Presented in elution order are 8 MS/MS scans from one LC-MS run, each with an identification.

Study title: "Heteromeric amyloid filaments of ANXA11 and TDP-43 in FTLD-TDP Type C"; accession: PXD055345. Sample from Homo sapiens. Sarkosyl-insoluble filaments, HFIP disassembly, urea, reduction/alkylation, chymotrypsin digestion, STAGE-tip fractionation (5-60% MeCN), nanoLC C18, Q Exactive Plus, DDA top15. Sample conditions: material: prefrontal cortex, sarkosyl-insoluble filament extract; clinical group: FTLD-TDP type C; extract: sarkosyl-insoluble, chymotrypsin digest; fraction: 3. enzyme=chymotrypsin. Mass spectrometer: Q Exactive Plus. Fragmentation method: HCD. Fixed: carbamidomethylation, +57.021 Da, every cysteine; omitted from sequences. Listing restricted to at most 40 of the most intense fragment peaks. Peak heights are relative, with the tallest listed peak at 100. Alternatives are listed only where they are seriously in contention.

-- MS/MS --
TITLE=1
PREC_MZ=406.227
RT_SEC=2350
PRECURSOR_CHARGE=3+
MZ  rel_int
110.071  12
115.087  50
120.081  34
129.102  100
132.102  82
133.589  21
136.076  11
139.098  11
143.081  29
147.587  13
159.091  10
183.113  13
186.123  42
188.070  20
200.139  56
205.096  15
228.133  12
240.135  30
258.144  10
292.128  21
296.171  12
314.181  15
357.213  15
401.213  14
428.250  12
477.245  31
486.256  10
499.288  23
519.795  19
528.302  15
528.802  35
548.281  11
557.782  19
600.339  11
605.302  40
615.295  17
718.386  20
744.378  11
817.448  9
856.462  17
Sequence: AAEKVIGAGKSW
Est. probability: 0.99
Lower-ranked matches: none found
Calculated mass: 1215.6612 Da
Explained intensity: 32%
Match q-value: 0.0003
Taxon: Homo sapiens
Peaks accounted for: 115.087 a2 | 143.081 b2 | 159.091 immonium W | 205.096 y1 | 292.128 y2 | 314.181 GAGK internal | 357.213 EKV internal | 428.250 AEKV internal | 477.245 y4 | 499.288 b5 | 548.281 y5 | 605.302 y6 | 718.386 y7 | 817.448 y8

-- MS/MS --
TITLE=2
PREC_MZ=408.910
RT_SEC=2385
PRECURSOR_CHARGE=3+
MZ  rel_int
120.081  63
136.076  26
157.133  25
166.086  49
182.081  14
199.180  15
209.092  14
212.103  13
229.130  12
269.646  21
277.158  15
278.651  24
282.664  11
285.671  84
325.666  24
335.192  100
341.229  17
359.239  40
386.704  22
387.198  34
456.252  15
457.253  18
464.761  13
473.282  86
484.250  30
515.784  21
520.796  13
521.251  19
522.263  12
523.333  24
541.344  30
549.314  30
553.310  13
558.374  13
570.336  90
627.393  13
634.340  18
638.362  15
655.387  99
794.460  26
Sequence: AIRVTNPNARL
Est. probability: 0.99
Lower-ranked matches: none found
Calculated mass: 1223.7099 Da
Explained intensity: 48%
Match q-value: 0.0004
Taxon: Homo sapiens
Peaks accounted for: 157.133 a2 | 212.103 NP internal | 277.158 y5-NH3++ | 285.671 y5++ | 341.229 b3 | 359.239 y3 | 456.252 y4-NH3 | 473.282 y4 | 520.796 y9++ | 523.333 b5-H2O | 541.344 b5 | 553.310 y5-NH3 | 570.336 y5 | 627.393 a6 | 638.362 b6-NH3 | 655.387 b6

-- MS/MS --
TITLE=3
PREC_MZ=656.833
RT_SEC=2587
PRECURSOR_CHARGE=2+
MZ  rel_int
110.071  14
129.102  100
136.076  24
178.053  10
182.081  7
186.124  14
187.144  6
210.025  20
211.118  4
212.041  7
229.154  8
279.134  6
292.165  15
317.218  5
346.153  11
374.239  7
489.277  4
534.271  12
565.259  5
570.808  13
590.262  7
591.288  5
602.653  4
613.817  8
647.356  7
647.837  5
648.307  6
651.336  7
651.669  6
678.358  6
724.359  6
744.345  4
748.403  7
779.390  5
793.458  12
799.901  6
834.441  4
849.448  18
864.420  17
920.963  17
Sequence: GDYKTTICGKGL
Est. probability: 0.99
Lower-ranked matches: none found
Calculated mass: 1311.6493 Da
Explained intensity: 27%
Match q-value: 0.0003
Taxon: Homo sapiens
Peaks accounted for: 136.076 immonium Y | 317.218 y3 | 346.153 CGK internal | 374.239 y4 | 489.277 y9++ | 534.271 y5 | 565.259 b5 | 570.808 y10++ | 591.288 b11++ | 647.356 y6 | 748.403 y7 | 779.390 b7 | 849.448 y8

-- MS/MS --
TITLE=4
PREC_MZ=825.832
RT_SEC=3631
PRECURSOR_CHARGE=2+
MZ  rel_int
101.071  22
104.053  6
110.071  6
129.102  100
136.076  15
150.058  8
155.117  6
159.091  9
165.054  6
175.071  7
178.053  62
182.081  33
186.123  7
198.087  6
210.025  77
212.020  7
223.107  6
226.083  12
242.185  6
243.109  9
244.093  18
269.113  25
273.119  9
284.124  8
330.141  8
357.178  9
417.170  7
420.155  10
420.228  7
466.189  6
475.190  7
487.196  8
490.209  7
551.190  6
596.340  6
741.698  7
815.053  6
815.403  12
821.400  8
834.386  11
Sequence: GSQM[Oxidation]MGGMGLSNQSSY
Est. probability: 0.85
Lower-ranked matches: GSQMM[Oxidation]GGMGLSNQSSY, 0.05
These differ only in where the modification sits.
Calculated mass: 1649.6484 Da
Explained intensity: 23%
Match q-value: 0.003
Peaks accounted for (first sequence): 101.071 immonium Q | 104.053 immonium M | 136.076 immonium Y | 182.081 y1 | 269.113 y2 | 273.119 b3 | 420.155 b4 | 466.189 y4-H2O | 487.196 b5-CH4SO | 551.190 b5

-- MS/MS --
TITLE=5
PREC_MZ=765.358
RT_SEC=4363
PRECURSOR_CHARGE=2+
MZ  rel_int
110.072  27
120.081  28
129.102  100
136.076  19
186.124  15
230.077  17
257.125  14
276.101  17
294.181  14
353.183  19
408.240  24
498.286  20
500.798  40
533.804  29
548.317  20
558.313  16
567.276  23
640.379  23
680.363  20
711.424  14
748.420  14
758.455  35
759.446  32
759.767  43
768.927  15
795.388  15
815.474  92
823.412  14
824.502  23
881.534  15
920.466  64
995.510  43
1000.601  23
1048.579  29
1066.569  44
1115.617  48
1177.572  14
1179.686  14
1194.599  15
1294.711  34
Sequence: STM[Oxidation]QASLDLGTDKF
Est. probability: 0.90
Lower-ranked matches: none found
Calculated mass: 1528.7079 Da
Explained intensity: 15%
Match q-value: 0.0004
Taxon: Homo sapiens
Peaks accounted for: 120.081 immonium F | 294.181 y2 | 567.276 y5 | 680.363 y6 | 795.388 y7 | 995.510 y9 | 1177.572 y11-NH3 | 1194.599 y11

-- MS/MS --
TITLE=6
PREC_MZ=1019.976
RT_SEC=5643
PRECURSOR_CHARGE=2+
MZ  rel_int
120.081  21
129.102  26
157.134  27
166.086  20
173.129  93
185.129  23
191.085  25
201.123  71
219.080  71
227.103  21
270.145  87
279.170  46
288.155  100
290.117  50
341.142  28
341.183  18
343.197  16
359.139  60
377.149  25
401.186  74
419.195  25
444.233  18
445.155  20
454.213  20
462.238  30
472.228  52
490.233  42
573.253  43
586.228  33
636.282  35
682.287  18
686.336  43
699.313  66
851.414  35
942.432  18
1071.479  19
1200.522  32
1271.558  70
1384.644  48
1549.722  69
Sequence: SISMAPENMNIKDEEAIF
Est. probability: 0.90
Lower-ranked matches: none found
Calculated mass: 2037.9387 Da
Explained intensity: 64%
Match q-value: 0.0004
Taxon: Homo sapiens
Peaks accounted for: 120.081 immonium F | 157.134 AI-CO internal | 166.086 y1 | 173.129 a2 | 185.129 AI internal | 191.085 SM-CO internal | 201.123 b2 | 219.080 SM internal | 227.103 PE internal | 270.145 b3-H2O | 279.170 y2 | 288.155 b3 | 290.117 SMA internal | 401.186 b4-H2O | 419.195 b4 | 445.155 DEEA internal | 462.238 a5 | 490.233 b5 | 586.228 PENMN internal | 699.313 PENMNI internal | 851.414 y7 | 1549.722 y13

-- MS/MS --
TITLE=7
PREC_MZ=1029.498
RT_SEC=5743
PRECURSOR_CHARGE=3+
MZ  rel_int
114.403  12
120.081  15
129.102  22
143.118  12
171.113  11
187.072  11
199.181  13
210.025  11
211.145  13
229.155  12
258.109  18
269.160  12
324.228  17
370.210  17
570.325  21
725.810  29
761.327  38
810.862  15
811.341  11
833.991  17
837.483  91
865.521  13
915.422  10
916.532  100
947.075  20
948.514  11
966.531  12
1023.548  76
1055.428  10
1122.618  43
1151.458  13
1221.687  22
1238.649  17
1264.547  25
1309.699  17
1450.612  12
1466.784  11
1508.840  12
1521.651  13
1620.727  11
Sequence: TVEDHYYEGGIGEAVSSAVVGEPGITVTHL
Est. probability: 0.90
Lower-ranked matches: none found
Calculated mass: 3085.4880 Da
Explained intensity: 60%
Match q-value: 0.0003
Taxon: Homo sapiens
Peaks accounted for: 143.118 GI-CO internal | 171.113 GI internal | 187.072 EG internal | 258.109 GEA internal | 269.160 y2 | 370.210 y3 | 570.325 y5 | 725.810 b13++ | 761.327 b14++ | 810.862 b15++ | 837.483 y8 | 948.514 y9-H2O | 966.531 y9 | 1023.548 y10 | 1122.618 y11 | 1151.458 b10 | 1221.687 y12 | 1264.547 b11 | 1450.612 b13 | 1466.784 y15 | 1521.651 b14 | 1620.727 b15

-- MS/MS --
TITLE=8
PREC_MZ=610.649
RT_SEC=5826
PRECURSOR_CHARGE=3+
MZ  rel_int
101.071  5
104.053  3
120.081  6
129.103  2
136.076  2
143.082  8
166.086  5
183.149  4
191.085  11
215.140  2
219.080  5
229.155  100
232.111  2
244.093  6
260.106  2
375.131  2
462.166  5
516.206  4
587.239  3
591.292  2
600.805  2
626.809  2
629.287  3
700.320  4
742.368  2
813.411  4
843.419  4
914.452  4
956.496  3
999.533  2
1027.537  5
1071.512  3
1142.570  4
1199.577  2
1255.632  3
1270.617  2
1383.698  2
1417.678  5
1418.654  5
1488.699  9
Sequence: SMQDLTLIRDEDALPL
Est. probability: 0.90
Lower-ranked matches: none found
Calculated mass: 1828.9241 Da
Explained intensity: 63%
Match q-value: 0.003
Taxon: Homo sapiens
Peaks accounted for: 101.071 immonium Q | 104.053 immonium M | 191.085 a2 | 215.140 LT internal | 219.080 b2 | 229.155 y2 | 232.111 MQ-CO internal | 244.093 QD internal | 260.106 MQ internal | 375.131 MQD internal | 462.166 b4 | 516.206 RDED internal | 1488.699 b13